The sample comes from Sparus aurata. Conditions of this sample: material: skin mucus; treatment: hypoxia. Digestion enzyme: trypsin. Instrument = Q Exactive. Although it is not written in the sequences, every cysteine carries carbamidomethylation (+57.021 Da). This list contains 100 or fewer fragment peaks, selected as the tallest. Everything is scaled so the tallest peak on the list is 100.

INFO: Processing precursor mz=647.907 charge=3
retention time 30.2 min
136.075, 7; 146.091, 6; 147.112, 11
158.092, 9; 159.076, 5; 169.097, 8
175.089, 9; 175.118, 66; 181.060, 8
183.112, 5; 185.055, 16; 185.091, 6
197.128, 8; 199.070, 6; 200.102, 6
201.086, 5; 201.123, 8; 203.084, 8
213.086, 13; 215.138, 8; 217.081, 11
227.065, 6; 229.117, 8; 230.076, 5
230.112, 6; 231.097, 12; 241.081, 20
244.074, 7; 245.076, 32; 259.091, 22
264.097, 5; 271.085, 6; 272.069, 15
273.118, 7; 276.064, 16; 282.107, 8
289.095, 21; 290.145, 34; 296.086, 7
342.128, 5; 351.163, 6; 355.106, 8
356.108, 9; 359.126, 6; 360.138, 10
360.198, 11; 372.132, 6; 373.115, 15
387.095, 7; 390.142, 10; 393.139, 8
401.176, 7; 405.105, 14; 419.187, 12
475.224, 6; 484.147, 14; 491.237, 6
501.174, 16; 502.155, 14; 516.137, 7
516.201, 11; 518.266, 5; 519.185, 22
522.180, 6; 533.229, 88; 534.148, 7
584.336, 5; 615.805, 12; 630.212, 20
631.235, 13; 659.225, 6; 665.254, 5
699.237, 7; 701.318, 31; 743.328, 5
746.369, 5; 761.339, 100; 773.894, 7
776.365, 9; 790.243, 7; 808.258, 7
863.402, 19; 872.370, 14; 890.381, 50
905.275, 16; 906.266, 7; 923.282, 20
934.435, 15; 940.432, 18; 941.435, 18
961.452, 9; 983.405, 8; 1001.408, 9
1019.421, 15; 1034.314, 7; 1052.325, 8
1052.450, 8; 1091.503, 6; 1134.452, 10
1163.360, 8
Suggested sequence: QCTEECDEELDNEDR
Confidence: 0.99
Mods: only the fixed ones; Calculated mass: 1940.7000 Da; Matched intensity: 65%; Cleavages seen: 11 of 14; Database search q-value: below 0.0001; Protein: 14-3-3 domain-containing protein (ywhaz, A0A671TNW1); Protein positions: 29-43; Protein's organism: Sparus aurata; Measured neutral mass: 1940.699 Da
What each peak is: y_1-NH3 158.092; y_1 175.118; TE-H2O internal 213.086; DE-CO internal 217.081; DE-H2O internal 227.065; LD internal 229.117; DN internal 230.076; TE internal 231.097; EE-H2O internal 241.081; DE internal 245.076; EE internal 259.091; b_2-H2O 271.085; b_2-NH3 272.069; y_2-NH3 273.118; CD internal 276.064; b_2 289.095; y_2 290.145; TEE-H2O internal 342.128; TEE internal 360.138; b_3-H2O 372.132; b_3-NH3 373.115; ECD-H2O internal 387.095; b_3 390.142; y_3-H2O 401.176; ECD internal 405.105; y_3 419.187; b_4-H2O 501.174; b_4-NH3 502.155; y_4-NH3 516.201; b_4 519.185; y_4 533.229; EECD internal 534.148; b_5-H2O 630.212; y_5-NH3 631.235; y_6-H2O 743.328; y_6 761.339; b_6-H2O 790.243; b_6 808.258; y_7-H2O 872.370; y_7 890.381; b_7-H2O 905.275; b_7 923.282; y_8-H2O 1001.408; y_8 1019.421; b_8-H2O 1034.314; b_8 1052.325; y_9 1134.452; b_9-H2O 1163.360
Likely interfering peptide: LSCASGEVCGVR (2+), giving b_2 201.123; y_4 491.237; y_7 776.365; y_8 863.402; y_9 934.435